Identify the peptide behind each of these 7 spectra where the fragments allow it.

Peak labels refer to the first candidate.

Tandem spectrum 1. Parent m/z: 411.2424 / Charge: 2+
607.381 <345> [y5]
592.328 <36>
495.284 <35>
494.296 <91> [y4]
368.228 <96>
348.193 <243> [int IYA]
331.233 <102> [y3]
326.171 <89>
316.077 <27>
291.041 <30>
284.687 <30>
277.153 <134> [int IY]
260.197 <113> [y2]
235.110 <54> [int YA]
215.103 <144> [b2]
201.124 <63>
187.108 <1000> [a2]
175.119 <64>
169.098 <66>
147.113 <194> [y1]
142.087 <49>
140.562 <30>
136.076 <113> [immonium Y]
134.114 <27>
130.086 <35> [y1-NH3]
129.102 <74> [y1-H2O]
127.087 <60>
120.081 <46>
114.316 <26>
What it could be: {"DVIYAIK": 0.90}
Calculated mass: 820.4695 Da
Matched intensity: 77%

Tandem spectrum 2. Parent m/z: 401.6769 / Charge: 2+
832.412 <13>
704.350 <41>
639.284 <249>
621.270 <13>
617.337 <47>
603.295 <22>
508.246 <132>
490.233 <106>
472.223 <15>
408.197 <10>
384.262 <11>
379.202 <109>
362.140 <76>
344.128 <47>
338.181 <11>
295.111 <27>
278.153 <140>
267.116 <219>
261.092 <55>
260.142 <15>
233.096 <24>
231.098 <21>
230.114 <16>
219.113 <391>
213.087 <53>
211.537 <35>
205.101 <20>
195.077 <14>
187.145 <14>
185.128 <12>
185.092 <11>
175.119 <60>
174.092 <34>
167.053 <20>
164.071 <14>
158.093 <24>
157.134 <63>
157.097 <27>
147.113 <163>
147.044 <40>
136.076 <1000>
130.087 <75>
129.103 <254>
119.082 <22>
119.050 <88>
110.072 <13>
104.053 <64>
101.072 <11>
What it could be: no reliable match

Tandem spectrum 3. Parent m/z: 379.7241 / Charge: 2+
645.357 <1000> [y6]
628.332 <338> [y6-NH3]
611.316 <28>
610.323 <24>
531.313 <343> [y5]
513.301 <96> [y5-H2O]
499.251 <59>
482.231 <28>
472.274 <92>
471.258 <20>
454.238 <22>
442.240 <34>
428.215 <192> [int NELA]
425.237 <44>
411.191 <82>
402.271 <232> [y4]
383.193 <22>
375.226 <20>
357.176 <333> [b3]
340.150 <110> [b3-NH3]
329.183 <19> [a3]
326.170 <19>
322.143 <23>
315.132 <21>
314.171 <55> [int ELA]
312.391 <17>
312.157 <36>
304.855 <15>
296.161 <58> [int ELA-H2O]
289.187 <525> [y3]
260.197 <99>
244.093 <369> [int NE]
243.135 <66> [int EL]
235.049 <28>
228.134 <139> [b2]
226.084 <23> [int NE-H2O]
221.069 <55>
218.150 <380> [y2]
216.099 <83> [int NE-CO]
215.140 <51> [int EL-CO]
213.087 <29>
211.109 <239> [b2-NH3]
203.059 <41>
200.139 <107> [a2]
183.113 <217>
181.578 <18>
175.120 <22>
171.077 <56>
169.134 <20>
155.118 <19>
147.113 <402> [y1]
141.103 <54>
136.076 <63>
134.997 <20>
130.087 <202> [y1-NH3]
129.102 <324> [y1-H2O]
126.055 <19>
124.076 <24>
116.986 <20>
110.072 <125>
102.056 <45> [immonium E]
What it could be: {"INELAAK": 0.85}
Calculated mass: 757.4334 Da
Matched intensity: 79%

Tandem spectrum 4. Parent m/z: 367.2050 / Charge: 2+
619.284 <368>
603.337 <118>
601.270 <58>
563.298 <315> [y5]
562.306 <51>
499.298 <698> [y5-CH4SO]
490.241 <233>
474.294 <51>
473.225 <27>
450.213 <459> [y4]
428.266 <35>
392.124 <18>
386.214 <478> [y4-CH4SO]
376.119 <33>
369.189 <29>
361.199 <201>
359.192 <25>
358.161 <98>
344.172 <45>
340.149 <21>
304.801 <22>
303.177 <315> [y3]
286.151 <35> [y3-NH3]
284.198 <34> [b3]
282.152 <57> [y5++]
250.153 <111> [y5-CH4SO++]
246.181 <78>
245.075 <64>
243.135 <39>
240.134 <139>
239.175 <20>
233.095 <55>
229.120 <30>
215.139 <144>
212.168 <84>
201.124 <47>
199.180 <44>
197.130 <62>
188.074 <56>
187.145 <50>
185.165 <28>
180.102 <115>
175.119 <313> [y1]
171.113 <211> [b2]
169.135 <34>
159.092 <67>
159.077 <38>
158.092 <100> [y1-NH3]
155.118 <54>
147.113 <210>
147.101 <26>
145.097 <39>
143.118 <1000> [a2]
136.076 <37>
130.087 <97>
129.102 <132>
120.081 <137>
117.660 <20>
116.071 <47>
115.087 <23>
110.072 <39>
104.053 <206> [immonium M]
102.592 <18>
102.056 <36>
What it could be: {"GLLM[Oxidation]GAR": 0.35}

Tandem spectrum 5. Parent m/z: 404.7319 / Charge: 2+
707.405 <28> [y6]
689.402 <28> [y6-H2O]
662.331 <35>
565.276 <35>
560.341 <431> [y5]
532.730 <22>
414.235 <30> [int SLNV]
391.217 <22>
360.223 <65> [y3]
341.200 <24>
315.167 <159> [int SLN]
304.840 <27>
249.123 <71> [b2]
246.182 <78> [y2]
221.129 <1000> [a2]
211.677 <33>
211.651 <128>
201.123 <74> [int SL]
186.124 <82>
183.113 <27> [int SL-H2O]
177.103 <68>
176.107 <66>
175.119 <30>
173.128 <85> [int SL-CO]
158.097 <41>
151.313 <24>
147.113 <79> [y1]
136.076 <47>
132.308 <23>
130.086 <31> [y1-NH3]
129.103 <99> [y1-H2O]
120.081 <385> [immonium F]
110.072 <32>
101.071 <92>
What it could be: {"TFSLNVK": 0.75}

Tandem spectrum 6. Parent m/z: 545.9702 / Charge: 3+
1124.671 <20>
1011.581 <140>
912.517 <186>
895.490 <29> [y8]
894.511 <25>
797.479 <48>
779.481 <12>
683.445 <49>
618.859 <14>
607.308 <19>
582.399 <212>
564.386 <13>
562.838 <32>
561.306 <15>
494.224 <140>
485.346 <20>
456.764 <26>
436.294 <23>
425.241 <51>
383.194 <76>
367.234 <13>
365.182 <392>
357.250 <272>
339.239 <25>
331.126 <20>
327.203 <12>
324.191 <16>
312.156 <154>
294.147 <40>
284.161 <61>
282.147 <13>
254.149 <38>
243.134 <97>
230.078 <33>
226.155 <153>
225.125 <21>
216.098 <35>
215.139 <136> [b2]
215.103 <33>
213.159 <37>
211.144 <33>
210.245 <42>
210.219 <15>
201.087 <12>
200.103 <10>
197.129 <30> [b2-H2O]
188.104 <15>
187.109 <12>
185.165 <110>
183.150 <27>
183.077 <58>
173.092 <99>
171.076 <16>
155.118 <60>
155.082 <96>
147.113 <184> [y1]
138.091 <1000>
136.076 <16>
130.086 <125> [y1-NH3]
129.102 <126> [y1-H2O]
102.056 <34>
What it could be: {"TIIADGGIKFSGDITK": 0.60}

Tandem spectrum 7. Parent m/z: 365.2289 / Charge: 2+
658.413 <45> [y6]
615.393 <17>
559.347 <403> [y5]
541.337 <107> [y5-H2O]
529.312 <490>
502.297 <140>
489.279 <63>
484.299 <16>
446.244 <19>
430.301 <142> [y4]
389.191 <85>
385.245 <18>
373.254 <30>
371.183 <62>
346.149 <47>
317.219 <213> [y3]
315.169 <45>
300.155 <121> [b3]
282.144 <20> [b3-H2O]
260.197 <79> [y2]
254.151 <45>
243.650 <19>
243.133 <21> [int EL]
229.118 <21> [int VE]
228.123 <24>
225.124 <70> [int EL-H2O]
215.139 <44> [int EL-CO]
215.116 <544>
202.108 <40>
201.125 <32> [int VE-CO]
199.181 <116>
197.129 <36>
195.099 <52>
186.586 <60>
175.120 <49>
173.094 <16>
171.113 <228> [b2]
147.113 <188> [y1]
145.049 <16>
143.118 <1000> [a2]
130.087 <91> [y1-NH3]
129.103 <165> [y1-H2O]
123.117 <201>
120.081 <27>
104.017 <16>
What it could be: {"AVELGLK": 0.95}
Calculated mass: 728.4432 Da
Matched intensity: 57%

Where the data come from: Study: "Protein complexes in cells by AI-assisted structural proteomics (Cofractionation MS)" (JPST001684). Taxon: Bacillus subtilis subsp. subtilis str. 168. Proteolysis: trypsin. Instrument used: Q Exactive.